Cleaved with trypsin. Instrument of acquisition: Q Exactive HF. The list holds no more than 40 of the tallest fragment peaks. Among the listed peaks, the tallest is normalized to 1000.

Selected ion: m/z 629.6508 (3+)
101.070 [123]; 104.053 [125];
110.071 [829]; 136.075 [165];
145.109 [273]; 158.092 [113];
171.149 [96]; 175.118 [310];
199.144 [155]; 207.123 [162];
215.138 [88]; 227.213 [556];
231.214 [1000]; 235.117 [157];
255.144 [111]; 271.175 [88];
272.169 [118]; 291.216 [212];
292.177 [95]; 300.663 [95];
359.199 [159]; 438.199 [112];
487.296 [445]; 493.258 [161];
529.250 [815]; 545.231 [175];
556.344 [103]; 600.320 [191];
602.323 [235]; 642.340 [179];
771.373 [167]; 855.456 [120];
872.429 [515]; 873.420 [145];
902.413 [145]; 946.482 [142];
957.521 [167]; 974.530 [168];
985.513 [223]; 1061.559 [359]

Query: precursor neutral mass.
Neutral mass = 3 × (m/z − 1.00728) = 1885.931 Da.

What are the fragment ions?
529.25	y5
872.43	b7
175.12	y1
145.11	whole tag
985.51	b8
600.32	b4
642.34	y6
771.37	y7
957.52	a8
493.26	b8^2
902.41	y8
104.05	imm M
101.07	imm Q
272.17	y2
158.09	y1-17
255.14	y2-17
300.66	b4^2

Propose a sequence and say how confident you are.
* (itraq4)-SRPDQSGLMELPGCPR	confident

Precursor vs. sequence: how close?
m/z (calc) = 629.6493; error = +2.4 ppm.

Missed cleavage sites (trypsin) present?
Missed cleavages: none.

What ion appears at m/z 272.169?
The signal at m/z 272.169 corresponds to y2, namely the last 2 residues (PR), charge 1+.

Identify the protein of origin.
Alpha-amylase/trypsin inhibitor CM16 (P16159, Triticum aestivum), residues 92 to 107 (not unique: other genes encoding it, 3).